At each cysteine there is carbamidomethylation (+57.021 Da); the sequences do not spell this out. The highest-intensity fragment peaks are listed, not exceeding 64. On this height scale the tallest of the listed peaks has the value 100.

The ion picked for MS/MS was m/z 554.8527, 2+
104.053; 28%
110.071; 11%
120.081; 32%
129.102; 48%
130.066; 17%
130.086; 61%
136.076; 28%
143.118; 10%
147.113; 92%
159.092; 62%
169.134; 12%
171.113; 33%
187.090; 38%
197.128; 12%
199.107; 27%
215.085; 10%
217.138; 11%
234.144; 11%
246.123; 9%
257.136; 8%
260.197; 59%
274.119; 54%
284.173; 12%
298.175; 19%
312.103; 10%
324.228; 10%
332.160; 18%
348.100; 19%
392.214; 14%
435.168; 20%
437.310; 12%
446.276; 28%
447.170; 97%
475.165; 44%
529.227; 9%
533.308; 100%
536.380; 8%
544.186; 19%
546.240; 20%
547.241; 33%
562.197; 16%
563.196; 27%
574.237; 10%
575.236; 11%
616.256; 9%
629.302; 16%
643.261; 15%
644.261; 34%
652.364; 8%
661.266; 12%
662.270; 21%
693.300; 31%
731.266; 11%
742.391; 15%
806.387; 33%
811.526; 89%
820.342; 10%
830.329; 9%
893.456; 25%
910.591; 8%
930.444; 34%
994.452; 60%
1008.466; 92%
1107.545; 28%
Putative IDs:
  TPVPLLLVEK | 90%
Modifications: none | Formula: C53H93N11O14 | Theoretical neutral mass: 1107.6903 Da | Intensity explained: 21% | Backbone bonds with an ion: 3 of 9 | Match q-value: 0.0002 | Protein's organism: Mus musculus | Order taken from the database: T1-P2, P4-E9
Annotation: y1-H2O = 129.102, y1-NH3 = 130.086, y1 = 147.113, a2 = 171.113, b2 = 199.107, b3 = 298.175, y7 = 811.526, y8 = 910.591

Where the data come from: The sample was sourced from Mus musculus. Sample conditions: material: testis; genotype: Dnali1 knockout; treatment: anti-DNALI1 immunoprecipitation; extract: anti-DNALI1 immunoprecipitate; method: Orbitrap Fusion HCD DDA. The digestion used trypsin. Peaks come from MaxQuant's processed lists, in which most multiply charged fragments are given as 1+.